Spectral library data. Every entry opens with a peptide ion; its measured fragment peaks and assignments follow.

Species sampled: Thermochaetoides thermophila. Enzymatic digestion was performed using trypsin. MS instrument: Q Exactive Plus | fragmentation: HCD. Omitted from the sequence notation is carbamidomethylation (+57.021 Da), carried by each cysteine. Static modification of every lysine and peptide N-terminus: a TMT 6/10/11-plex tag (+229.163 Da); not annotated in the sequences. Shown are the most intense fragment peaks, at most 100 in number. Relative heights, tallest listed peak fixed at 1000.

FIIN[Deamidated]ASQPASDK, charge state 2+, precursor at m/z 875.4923
110.071,35
114.727,19
120.080,20 immonium F
136.075,25
138.054,20
155.126,18
159.091,31
173.149,56
173.469,120
175.118,23
176.159,26
186.152,23
230.170,640 tag ion
237.086,20
248.180,117
330.269,27
343.254,18
349.243,125 a_1
370.151,24
375.271,23
376.275,627 y_1
377.237,498 b_1
398.145,24
447.312,36
462.327,123 a_2
490.321,608 b_2
491.332,116
575.412,55 a_3
578.333,123 y_3
584.820,24
591.309,20
592.306,25
602.368,93
603.406,380 b_3
620.432,22
621.416,62
624.352,153
633.378,51
646.450,20
649.369,29 y_4
687.842,29
689.399,24
717.431,19
718.432,1000 b_4
728.415,32 y_5-H2O
729.399,18 y_5-NH3
746.423,700 y_5
748.411,45
752.367,40
780.886,18
789.470,139 b_5
793.881,19
798.938,24
802.487,26
810.764,17
820.414,19
829.402,28
838.410,39
844.455,22
848.507,26
852.984,18
857.460,62 y_6-NH3
866.485,112 precursor-H2O 2+
878.439,26
884.127,21
893.527,25
902.925,66
938.450,27
941.031,30
947.476,19
961.513,181 y_7
976.565,61 a_7
986.551,58 b_7-H2O
1004.561,199 b_7
1014.537,33 y_8-H2O
1015.539,35 y_8-H2O isotope
1032.550,745 y_8
1100.352,21
1101.576,30
1102.563,22
1127.648,93
1129.563,31 y_9-H2O
1130.558,61 y_9-NH3
1147.576,490 y_9
1149.629,159
1172.645,35 b_9
1235.624,18
1259.677,17 b_10
1260.661,213 y_10
1373.751,95 y_11
1374.715,149 b_11
1392.714,21
1408.736,19
1520.809,41
1574.811,20
1578.835,31
1591.852,22
1592.851,86
1594.857,145
1595.863,180
Certainty: 99%